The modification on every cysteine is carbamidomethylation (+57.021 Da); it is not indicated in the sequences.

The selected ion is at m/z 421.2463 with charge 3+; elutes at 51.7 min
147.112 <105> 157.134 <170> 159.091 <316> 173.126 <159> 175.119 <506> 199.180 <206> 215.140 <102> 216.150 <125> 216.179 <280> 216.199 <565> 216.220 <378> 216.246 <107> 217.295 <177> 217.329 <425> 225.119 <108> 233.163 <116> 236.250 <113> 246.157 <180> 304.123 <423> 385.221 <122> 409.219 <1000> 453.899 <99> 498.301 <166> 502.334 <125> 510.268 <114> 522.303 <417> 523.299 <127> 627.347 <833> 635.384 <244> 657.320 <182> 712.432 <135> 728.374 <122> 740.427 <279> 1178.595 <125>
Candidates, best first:
1. VRELELLYAR [0.99]
Modified residues: none | Error: -1.5 ppm | Matched intensity: 45% | Bonds covered: 7 of 9 | Protein match: Major vault protein (MVP, Q3SYU9) | Organism: Bos taurus | Precursor neutral mass: 1260.717 Da
Annotation: y1 175.119, y2 246.157, b3 385.221, y3 409.219, b4 498.301, y4 522.303, b5 627.347, y5 635.384, a6 712.432, b6 740.427

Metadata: In terms of species, the sample is from Bos taurus. The sample: material: anterior pituitary; treatment: high plane of nutrition; time: 21 weeks of age. Proteolytic enzyme: trypsin. Instrument = Q Exactive HF; fragmentation = HCD.